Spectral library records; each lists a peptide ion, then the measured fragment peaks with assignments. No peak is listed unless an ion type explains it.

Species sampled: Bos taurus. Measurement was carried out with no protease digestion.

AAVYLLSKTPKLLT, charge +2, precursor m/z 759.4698
136.0753 14 imm Y
143.0810 7 b2
199.1799 4 int. LL-CO
226.1542 9 int. PK
227.1743 4 int. LL
233.1485 4 y2
242.1488 35 b3
249.1587 3 int. YL-CO
263.1377 5 int. VY
277.1535 6 int. YL
334.1749 3 int. AVY
339.2378 3 int. PKL
376.2213 3 int. VYL
377.2164 11 a4
405.2115 25 b4
440.2852 3 int. TPKL
447.2575 6 int. AVYL
452.3206 6 int. PKLL
490.2995 10 a5
518.2955 27 b5
553.3683 5 y5-H2O
571.3793 21 y5
603.3842 3 a6
631.3787 10 b6
672.4281 11 y6
718.4118 3 b7
800.5205 10 y7
887.5527 37 y8
929.5413 3 b9-H2O
947.5558 23 b9
982.6232 3 y9-H2O
1000.6376 49 y9
1113.7206 28 y10
1257.7863 15 a12
1267.7727 15 b12-H2O
1276.7847 37 y11
1285.7848 36 b12
1370.8715 10 a13
1375.8553 12 y12
1398.8712 21 b13
1517.9236 100 prec
P(correct): 99%

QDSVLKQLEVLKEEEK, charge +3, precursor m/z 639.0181
129.1019 7 y1-H2O
244.0921 2 b2
276.1547 3 y2
662.3325 5 y5
775.4163 5 y6
874.4836 4 y7
1003.5241 4 y8
1116.6053 3 y9
1372.7645 4 y11
1485.8453 8 y12
1584.9120 3 y13
1639.8846 2 b14
1671.9445 21 y14
1751.9075 3 b15-NH3
1786.9675 8 y15
1915.0359 100 prec
P(correct): 99%

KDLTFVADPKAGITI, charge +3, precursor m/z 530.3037
120.0805 7 imm F
132.1017 50 y1
187.0709 8 int. AD
215.1385 7 y2-H2O
226.1543 7 int. PK
233.1487 39 y2
244.1280 6 b2
343.1966 4 int. AGIT
357.2115 6 b3
440.2477 4 b4-H2O
458.2584 11 b4
467.2962 32 int. PKAGI
568.3439 29 int. PKAGIT
587.3138 19 b5-H2O
605.3278 83 b5
676.4029 5 a6
681.4272 5 y7-H2O
686.3860 7 b6-H2O
699.4377 100 y7
704.3959 63 b6
775.4326 24 b7
814.4661 13 y8
885.5009 15 y9
890.4580 90 b8
1243.6665 26 b12
1328.7537 40 y13-NH3
1356.7477 16 b13
1429.8049 30 a14
1439.7820 26 b14-H2O
1457.7927 12 b14
P(correct): 99%